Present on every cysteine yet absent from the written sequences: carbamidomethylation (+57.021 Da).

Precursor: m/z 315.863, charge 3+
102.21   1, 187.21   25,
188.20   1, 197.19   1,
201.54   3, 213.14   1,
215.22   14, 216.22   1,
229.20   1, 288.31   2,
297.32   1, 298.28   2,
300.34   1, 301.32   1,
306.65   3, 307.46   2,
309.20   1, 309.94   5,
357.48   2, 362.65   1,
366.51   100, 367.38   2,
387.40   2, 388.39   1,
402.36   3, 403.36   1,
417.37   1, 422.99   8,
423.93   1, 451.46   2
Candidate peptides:
1) TILSEVRK (prob. 98%)
Mods: none; Calculated monoisotopic mass: 944.5655 Da; Matched intensity: 78%; Backbone bonds with an ion: 3 of 7; Observed mass: 944.567 Da; Residues the ladder does not order: L3-E5, V6-K8
Peak identities: 187.21 (a2) | 215.22 (b2) | 366.51 (y6^2) | 402.36 (y3) | 403.36 (y3 M+1) | 422.99 (y7^2)

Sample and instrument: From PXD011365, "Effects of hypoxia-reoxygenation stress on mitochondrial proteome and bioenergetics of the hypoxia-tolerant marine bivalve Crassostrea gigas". Organism of origin: Magallana gigas. Conditions of this sample: material: gill mitochondria; extract: phosphoprotein-enriched mitochondrial proteins. Protein digestion was performed with trypsin. Fragments were measured at unit resolution, so match them within 0.5 m/z.